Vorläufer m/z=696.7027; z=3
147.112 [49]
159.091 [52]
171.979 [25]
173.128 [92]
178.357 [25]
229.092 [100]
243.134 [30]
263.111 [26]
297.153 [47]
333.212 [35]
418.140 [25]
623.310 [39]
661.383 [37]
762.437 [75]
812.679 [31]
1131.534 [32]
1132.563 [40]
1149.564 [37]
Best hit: NNIQGIVSLGNSETSQISVK
Confidence: 90%
Modifications: none; Formula: C87H150N26O33; Explained intensity: 47%; Bond coverage: 6 of 19; Protein: Xylan alpha-1,2-glucuronidase (SAMN05444388_12217, A0A1M5W2L5); Protein positions: 43-62; Measured neutral mass: 2087.086 Da
Fragment annotation: y1 = 147.112 | b2 = 229.092 | y3 = 333.212 | b6-NH3 = 623.310 | y6 = 661.383 | y7 = 762.437 | y11 = 1149.564

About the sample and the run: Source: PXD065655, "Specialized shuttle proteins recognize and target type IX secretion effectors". The origin of the sample is Flavobacterium johnsoniae. Sample conditions: strain: CJ1827 (streptomycin-resistant derivative of ATCC 17061); material: cell lysate; medium: Casitone Yeast Extract (CYE); extract: anti-GFP co-immunoprecipitation after DSSO cross-linking. Proteins were subjected to digestion with trypsin. The instrument in this experiment was Q Exactive Plus. The software merged each recognised isotope cluster into one peak at charge 1.